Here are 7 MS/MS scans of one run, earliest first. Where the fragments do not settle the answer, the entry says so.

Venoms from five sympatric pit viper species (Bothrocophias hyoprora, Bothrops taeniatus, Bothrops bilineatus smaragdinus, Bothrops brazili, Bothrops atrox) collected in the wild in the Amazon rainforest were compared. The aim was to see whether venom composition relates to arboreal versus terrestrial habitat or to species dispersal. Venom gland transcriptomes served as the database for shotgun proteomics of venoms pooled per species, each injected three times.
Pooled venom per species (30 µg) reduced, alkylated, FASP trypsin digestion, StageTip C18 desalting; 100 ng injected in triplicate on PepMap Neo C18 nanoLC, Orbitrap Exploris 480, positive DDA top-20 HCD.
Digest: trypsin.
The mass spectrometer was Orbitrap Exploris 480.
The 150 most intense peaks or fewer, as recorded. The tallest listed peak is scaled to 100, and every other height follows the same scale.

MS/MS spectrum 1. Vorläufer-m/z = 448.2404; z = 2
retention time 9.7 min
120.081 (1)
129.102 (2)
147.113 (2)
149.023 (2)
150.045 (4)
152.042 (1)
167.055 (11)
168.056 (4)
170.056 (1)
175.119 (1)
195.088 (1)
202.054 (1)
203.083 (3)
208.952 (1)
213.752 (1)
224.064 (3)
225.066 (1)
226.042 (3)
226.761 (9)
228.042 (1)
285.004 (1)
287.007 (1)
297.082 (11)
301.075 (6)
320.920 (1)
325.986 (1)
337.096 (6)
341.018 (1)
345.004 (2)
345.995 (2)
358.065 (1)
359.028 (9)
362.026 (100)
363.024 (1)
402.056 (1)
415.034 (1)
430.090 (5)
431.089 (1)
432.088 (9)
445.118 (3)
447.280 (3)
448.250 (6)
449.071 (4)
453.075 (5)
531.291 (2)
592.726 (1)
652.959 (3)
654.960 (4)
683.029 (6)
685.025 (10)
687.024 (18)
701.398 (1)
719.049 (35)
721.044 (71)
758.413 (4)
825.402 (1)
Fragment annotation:
  175.119 y_1
  531.291 y_5
  701.398 y_7
  758.413 y_8
  195.088 b_2
Top candidate: HGGLPATSR
Confidence in the match: uncertain

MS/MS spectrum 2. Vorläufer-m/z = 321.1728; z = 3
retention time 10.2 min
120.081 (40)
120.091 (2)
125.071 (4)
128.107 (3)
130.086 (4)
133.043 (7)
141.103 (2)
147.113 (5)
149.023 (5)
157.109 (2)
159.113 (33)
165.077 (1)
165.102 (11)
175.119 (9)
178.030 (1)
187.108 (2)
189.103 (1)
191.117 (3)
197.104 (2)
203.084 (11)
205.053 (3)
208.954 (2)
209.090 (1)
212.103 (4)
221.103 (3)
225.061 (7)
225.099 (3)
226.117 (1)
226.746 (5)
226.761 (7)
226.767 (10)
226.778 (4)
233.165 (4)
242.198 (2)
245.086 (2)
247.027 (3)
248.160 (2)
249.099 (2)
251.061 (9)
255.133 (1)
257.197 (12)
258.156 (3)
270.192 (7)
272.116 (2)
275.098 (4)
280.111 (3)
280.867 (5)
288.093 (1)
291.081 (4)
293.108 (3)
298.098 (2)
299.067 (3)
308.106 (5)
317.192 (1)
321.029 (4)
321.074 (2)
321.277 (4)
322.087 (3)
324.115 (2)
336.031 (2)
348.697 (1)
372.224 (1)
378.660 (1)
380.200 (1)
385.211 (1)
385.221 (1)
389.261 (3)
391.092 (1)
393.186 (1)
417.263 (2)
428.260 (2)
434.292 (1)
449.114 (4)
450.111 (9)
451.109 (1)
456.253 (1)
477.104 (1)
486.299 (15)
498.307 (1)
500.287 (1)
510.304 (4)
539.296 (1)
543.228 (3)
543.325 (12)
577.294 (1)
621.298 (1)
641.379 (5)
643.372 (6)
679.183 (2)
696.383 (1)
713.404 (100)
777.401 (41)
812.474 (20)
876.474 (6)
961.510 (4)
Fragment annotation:
  147.113 y_1
  248.160 y_2
  385.221 y_3
  270.192 b_2
  417.263 b_3
  577.294 b_4
  130.086 y_1-NH3
  242.198 a_2
  389.261 a_3
  961.510 prec
  120.081 imm(F)
  133.043 imm(C(cam))
Top candidate: RLFC(cam)HTK
Confidence in the match: favoured

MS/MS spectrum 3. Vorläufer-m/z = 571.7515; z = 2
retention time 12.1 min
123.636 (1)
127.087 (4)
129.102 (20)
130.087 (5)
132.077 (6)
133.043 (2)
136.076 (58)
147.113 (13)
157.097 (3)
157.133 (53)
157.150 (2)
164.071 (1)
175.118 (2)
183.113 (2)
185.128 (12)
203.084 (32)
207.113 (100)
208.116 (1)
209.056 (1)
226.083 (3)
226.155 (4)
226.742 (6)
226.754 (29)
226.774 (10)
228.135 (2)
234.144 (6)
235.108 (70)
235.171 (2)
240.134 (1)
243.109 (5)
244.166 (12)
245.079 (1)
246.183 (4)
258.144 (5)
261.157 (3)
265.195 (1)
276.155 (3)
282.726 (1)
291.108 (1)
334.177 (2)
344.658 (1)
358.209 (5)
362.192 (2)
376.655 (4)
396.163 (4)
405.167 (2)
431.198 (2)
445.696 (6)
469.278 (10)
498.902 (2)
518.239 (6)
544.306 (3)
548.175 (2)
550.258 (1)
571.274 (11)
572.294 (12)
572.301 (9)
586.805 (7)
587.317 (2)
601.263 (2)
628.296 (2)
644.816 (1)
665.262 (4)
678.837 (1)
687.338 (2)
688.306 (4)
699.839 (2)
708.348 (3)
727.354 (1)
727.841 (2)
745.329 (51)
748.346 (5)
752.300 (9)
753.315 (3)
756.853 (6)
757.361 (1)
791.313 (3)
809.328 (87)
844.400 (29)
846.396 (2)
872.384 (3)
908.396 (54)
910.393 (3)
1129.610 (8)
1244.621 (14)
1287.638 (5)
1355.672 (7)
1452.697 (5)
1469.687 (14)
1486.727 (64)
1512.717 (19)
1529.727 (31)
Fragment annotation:
  147.113 y_1
  244.166 y_2
  358.209 y_3
  518.239 y_4
  752.300 y_6
  376.655 y_6^2
  809.328 y_7
  405.167 y_7^2
  908.396 y_8
  235.108 b_2
  334.177 b_3
  129.102 y_1-H2O
  130.087 y_1-NH3
  226.155 y_2-H2O
  688.306 y_6-CH4SO
  344.658 y_6-CH4SO^2
  745.329 y_7-CH4SO
  791.313 y_7-H2O
  396.163 y_7-H2O^2
  844.400 y_8-CH4SO
  445.696 y_8-H2O^2
  207.113 a_2
  157.097 VG internal
  133.043 imm(C(cam))
  136.076 imm(Y)
  208.116 a_2 isotope
Top candidate: AYVGSM(ox)C(cam)NPK
Confidence in the match: secure
Monoisotopic mass: 1141.4896 Da
Precursor mass error: -1.0 ppm
Matched intensity: 54%
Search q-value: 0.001

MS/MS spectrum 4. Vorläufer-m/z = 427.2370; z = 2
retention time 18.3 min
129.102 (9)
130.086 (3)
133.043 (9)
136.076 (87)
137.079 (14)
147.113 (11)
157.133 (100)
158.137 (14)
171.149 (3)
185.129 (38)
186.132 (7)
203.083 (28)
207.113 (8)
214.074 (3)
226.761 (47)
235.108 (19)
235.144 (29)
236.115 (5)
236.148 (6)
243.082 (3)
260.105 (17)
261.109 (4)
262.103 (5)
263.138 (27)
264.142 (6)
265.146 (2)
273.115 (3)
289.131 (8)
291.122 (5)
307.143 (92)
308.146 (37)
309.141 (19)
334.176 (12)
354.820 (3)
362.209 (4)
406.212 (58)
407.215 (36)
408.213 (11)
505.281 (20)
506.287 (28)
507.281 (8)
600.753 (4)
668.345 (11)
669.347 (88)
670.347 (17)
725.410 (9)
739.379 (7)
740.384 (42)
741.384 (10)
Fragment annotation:
  147.113 y_1
  307.143 y_2
  406.212 y_3
  505.281 y_4
  668.345 y_5
  739.379 y_6
  185.129 b_2
  129.102 y_1-H2O
  130.086 y_1-NH3
  289.131 y_2-H2O
  157.133 a_2
  207.113 AY-CO internal
  235.108 AY internal
  235.144 YV-CO internal
  260.105 VC(cam) internal
  263.138 YV internal
  334.176 AYV internal
  362.209 YVV internal
  133.043 imm(C(cam))
  136.076 imm(Y)
  137.079 imm(Y) isotope
  158.137 a_2 isotope
  186.132 b_2 isotope
  236.148 YV-CO internal isotope
  261.109 VC(cam) internal isotope
  264.142 YV internal isotope
  265.146 YV internal 2nd isotope
  308.146 y_2 isotope
  506.287 y_4 isotope
  669.347 y_5 isotope
  670.347 y_5 2nd isotope
  740.384 y_6 isotope
  741.384 y_6 2nd isotope
Top candidate: LAYVVC(cam)K picked at isotope +1
Confidence in the match: secure
Monoisotopic mass: 851.4575 Da
Matched intensity: 82%
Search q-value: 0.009

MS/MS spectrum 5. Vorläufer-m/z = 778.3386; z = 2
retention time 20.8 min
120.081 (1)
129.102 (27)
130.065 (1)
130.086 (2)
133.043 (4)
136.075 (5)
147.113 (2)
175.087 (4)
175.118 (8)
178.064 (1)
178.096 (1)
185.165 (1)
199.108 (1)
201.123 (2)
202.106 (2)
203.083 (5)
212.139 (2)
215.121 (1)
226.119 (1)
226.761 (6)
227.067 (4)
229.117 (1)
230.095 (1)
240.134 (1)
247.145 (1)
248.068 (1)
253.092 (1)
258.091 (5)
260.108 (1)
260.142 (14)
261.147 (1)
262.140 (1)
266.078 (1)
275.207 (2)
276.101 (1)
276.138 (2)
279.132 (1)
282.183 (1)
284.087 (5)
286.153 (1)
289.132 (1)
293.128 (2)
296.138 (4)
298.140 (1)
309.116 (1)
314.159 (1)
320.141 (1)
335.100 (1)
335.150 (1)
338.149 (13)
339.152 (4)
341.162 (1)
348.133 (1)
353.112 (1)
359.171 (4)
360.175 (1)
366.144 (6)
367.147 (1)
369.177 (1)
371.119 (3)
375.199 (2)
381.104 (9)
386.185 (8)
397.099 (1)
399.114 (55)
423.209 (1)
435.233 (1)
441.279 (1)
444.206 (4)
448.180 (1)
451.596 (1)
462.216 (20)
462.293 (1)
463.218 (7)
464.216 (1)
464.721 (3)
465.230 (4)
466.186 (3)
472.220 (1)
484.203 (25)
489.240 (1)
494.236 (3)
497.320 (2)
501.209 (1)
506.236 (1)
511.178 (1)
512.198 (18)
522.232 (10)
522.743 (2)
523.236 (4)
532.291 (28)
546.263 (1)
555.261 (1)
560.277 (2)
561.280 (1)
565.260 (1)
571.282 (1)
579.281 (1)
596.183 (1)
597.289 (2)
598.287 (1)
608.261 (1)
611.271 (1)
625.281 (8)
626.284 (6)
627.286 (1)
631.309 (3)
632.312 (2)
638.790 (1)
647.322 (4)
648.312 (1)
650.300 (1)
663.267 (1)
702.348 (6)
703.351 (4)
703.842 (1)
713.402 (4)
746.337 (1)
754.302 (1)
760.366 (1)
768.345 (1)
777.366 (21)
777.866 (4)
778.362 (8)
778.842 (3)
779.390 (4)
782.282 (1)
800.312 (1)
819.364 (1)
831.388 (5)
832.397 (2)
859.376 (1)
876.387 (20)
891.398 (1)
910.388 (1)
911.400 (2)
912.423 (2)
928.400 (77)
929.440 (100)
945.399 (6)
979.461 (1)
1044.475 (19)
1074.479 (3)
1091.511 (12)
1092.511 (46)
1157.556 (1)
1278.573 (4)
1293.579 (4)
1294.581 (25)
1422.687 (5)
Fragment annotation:
  175.118 y_1
  375.199 y_3
  489.240 y_4
  560.277 y_5
  631.309 y_6
  702.348 y_7
  831.388 y_8
  464.721 y_9^2
  1091.511 y_10
  546.263 y_10^2
  1293.579 y_11
  286.153 y_2-H2O
  472.220 y_4-NH3
  911.400 y_9-NH3
  1074.479 y_10-NH3
  638.790 y_11-NH3^2
  136.075 imm(Y)
  561.280 y_5 isotope
  632.312 y_6 isotope
  703.351 y_7 isotope
  832.397 y_8 isotope
  1092.511 y_10 isotope
  1294.581 y_11 isotope
Top candidate: MEW(ox)YPEAAANAER picked at isotope +2
Confidence in the match: favoured
Other possibilities: M(ox)EWYPEAAANAER picked at isotope +2 (outside chance)
The doubt is over which residue is modified.

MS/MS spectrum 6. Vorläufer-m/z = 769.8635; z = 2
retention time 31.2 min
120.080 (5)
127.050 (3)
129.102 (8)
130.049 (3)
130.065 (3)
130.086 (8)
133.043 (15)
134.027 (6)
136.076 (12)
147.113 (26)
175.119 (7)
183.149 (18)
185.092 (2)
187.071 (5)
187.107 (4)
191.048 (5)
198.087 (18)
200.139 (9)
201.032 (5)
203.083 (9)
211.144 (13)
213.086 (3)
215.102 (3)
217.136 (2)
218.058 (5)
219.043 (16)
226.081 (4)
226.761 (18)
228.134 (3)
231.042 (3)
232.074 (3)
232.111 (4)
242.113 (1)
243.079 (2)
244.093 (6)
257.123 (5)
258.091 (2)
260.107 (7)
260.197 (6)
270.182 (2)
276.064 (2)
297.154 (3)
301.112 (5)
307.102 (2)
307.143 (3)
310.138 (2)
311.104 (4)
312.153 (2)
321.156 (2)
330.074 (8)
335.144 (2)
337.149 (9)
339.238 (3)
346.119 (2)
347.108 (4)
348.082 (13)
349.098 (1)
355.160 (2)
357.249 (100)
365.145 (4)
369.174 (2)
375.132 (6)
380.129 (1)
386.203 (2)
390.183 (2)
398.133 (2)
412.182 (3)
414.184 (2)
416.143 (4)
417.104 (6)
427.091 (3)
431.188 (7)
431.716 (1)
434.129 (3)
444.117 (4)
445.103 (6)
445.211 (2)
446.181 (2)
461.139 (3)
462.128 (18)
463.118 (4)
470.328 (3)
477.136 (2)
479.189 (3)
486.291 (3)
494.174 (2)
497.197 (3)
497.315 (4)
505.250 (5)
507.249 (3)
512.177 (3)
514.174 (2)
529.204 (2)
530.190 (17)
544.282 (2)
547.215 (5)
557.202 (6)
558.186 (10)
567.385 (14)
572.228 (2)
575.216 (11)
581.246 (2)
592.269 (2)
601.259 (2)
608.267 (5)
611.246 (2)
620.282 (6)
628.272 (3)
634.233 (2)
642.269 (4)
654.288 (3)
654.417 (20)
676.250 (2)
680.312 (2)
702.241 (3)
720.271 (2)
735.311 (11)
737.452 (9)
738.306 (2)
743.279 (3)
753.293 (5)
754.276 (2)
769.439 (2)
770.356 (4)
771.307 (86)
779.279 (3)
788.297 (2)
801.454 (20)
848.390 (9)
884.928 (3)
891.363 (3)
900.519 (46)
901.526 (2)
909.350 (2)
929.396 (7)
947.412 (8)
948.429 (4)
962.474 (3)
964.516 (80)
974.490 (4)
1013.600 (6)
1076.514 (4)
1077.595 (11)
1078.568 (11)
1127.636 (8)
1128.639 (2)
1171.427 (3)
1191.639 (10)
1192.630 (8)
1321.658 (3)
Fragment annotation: nothing assigned
Top candidate: no reliable match

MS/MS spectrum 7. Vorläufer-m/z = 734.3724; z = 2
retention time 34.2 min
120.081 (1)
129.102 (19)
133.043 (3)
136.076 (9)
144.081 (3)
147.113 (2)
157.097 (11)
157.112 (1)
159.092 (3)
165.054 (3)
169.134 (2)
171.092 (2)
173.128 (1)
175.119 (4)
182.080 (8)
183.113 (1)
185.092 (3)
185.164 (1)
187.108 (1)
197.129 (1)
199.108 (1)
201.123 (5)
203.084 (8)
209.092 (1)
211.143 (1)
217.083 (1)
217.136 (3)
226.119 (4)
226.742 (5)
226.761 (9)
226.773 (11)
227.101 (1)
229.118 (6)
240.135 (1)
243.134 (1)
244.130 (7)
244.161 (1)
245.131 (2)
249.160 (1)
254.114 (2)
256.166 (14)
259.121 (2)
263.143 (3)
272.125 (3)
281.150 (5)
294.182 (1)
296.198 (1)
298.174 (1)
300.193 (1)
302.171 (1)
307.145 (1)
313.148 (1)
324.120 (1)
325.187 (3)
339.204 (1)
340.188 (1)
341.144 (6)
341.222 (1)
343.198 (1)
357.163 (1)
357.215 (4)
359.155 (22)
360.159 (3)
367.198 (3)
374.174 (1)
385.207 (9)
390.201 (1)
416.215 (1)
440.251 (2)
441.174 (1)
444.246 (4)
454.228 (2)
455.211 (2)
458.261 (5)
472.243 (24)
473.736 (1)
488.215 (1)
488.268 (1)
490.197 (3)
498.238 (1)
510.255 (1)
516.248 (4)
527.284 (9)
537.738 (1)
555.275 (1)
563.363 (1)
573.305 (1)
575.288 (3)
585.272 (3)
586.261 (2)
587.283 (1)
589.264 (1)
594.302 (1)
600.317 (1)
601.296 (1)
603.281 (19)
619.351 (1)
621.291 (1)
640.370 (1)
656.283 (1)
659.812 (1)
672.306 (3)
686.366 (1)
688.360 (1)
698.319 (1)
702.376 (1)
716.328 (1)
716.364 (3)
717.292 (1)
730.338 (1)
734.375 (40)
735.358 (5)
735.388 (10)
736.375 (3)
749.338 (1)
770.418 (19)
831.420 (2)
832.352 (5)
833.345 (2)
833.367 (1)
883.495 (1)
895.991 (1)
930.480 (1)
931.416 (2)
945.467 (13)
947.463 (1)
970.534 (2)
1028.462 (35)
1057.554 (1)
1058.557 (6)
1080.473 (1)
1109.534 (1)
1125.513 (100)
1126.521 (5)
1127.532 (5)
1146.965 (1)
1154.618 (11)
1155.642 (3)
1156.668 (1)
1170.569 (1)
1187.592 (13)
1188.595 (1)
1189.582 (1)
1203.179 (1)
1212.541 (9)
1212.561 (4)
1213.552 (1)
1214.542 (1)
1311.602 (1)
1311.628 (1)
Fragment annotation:
  182.080 y_1
  281.150 y_2
  357.215 b_3
  458.261 b_4
  702.376 b_6
  831.420 b_7
  416.215 b_7^2
  945.467 b_8
  1058.557 b_9
  1187.592 b_10
  594.302 b_10^2
  749.338 y_6-NH3
  240.135 b_2-H2O
  339.204 b_3-H2O
  340.188 b_3-NH3
  440.251 b_4-H2O
  1170.569 b_10-NH3
  734.375 prec^2
  120.081 imm(F)
  136.076 imm(Y)
  1188.595 b_10 isotope
Top candidate: KEVTPFENIEVY
Confidence in the match: probable
Monoisotopic mass: 1466.7293 Da
Precursor mass error: +0.6 ppm
Matched intensity: 18%
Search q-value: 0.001